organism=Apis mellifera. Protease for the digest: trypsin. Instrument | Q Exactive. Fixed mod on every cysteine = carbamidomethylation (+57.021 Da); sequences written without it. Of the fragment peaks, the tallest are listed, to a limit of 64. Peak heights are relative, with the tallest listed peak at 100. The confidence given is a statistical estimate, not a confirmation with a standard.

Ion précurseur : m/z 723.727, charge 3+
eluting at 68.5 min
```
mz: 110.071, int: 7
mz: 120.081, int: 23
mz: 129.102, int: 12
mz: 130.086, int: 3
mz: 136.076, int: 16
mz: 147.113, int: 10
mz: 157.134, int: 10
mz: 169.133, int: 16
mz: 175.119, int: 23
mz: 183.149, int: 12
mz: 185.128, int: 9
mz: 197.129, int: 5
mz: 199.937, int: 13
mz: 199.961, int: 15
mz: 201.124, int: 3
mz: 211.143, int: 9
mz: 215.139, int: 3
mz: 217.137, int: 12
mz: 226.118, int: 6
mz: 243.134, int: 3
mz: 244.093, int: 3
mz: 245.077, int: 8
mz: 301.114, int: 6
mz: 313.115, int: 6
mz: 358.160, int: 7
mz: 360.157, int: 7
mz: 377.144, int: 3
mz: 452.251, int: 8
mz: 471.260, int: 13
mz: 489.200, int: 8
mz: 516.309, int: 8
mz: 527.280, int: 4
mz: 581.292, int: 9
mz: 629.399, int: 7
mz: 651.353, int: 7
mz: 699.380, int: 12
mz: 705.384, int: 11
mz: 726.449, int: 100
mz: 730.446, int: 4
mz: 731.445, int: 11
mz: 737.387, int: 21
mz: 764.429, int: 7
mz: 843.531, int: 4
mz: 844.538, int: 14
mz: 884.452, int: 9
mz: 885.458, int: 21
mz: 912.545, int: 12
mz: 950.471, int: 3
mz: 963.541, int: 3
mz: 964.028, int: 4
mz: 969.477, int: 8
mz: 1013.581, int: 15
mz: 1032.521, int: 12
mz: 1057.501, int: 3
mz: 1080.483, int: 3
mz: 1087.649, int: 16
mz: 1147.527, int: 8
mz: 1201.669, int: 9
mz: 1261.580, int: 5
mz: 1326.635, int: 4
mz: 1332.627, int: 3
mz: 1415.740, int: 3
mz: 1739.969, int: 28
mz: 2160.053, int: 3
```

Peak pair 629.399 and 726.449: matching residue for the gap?
With a residue mass of 97.053, proline (P) matches the gap of 97.050.

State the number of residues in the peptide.
The peptide is 20 residues long.

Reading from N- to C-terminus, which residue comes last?
Residue: arginine (R).

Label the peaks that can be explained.
y1 175.119
b3 244.093
b4-H2O 313.115
y4 516.309
y5 629.399
b7 699.380
y6 726.449
y8 912.545
y17^2+ 963.541
y9 1013.581
b10 1057.501
b13-H2O 1326.635
y15 1739.969

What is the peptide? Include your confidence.
GDASVLRPTCVTSVPLILDR (firm)

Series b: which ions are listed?
b3, b7 and b10.

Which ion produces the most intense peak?
m/z: 726.449 | Ion: y6 | Description: the last 6 residues (PLILDR), charge 1+

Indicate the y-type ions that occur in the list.
y1, y4, y5, y6, y8, y9, y15 and y17.